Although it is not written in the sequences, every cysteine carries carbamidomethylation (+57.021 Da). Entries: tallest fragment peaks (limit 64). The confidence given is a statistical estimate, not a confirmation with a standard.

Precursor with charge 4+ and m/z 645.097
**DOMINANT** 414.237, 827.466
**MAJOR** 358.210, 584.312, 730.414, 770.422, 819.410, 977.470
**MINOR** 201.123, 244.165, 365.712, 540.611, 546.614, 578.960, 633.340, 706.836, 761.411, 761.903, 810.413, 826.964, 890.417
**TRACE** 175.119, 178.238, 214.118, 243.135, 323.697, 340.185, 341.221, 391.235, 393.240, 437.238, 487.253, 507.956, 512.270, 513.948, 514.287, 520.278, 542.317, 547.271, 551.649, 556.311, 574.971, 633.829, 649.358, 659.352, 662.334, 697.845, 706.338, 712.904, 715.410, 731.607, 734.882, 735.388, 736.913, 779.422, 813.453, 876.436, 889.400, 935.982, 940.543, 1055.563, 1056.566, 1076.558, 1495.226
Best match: VHRPRS[Phospho]PILEEKDIPPLEFPK, 99%
Chemical formula: C115H186N31O34P
Monoisotopic mass: 2576.3516 Da
Share of listed intensity explained: 68%
Bond coverage: 12 of 20
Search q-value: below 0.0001
Source protein: Bromodomain PHD finger transcription factor (Bptf, A2A654)
Location: 223-243
Protein's organism: Mus musculus
Order taken from the database: V1-R3, P4-R5, S6-I8, L9-E10, P16-L17, P20-K21
Annotated peaks: [(244.165, "y2"), (391.235, "y3"), (520.278, "y4"), (730.414, "y6"), (365.712, "y6++"), (827.466, "y7"), (414.237, "y7++"), (940.543, "y8"), (1055.563, "y9"), (393.240, "b3"), (323.697, "b5++"), (512.270, "b8++"), (633.340, "b10++"), (697.845, "b11++"), (761.903, "b12++"), (819.410, "b13++"), (546.614, "b13+++"), (584.312, "b14+++"), (715.410, "b6-H3PO4"), (358.210, "b6-H3PO4++"), (712.904, "b12-H3PO4++"), (770.422, "b13-H3PO4++"), (810.413, "b13-H2O++"), (826.964, "b14-H3PO4++"), (243.135, "internal LE"), (340.185, "internal PLE"), (437.238, "internal PPLE"), (487.253, "internal PLEF"), (1056.566, "y9 isotope")]

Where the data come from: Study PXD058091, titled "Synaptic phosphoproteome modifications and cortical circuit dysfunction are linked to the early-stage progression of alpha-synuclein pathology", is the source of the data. Sampled organism(s): Mus musculus. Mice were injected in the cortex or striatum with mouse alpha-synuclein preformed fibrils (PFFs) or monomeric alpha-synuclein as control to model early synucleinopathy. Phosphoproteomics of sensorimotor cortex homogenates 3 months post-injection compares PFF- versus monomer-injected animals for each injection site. Experimental condition: strain: C57; material: sensorimotor cortex homogenate; treatment: alpha-synuclein preformed fibrils; time: 3 months post-injection; extract: phosphopeptide enrichment (PolyMAC). Digestion enzyme: trypsin. Precursors were fragmented using HCD; instrument: Orbitrap Fusion Lumos.